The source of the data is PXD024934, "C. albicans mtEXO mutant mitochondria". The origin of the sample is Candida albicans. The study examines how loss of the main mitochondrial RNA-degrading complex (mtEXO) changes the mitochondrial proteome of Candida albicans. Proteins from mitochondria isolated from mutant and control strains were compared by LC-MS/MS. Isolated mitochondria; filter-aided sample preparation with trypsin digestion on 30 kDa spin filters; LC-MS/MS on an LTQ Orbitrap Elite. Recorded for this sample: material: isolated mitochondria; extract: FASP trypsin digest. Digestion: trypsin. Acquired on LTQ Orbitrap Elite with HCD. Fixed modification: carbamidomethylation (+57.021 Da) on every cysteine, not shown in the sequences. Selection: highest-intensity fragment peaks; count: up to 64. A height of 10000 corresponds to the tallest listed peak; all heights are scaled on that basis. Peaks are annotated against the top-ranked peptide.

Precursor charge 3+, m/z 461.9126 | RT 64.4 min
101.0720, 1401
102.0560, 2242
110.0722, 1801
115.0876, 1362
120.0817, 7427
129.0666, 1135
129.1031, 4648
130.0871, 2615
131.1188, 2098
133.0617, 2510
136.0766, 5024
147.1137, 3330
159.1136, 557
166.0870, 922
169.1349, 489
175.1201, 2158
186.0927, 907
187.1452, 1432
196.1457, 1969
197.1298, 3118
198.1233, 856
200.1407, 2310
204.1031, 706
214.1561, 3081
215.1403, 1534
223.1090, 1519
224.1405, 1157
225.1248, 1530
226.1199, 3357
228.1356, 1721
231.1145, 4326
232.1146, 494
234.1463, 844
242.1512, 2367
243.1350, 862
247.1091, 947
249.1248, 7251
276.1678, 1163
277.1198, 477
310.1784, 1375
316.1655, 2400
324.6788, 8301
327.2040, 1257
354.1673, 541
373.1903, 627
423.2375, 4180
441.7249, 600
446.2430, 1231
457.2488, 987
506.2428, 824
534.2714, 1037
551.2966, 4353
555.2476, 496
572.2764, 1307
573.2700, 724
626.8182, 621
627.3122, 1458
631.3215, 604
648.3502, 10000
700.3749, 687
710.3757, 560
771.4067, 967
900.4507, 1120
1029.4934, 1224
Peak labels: 147.1137 y1 +K; 310.1784 y2 +Y; 457.2488 y3 +F; 572.2764 y4 +D; 700.3749 y5 +K; 771.4067 y6 +A; 900.4507 y7 +E; 1029.4934 y8 +E; 242.1512 b2 +IQ; 129.1031 y1-18; 130.0871 y1-17; 555.2476 y4-17; 441.7249 y7-18(2+); 506.2428 y8-18(2+); 626.8182 y10-18(2+); 627.3122 y10-17(2+); 224.1405 b2-18; 225.1248 b2-17; 214.1561 a2; 101.0720 immonium Q; 102.0560 immonium E; 120.0817 immonium F; 136.0766 immonium Y
Leading candidate: IQIEEAKDFYK (secure, 99%)
Modified residues: none; Formula: C64H98N14O20; Theoretical neutral mass: 1382.7082 Da; Mass error: +5.6 ppm; Cleavages seen: 9 of 10; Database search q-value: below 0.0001; Measured neutral mass: 1382.716 Da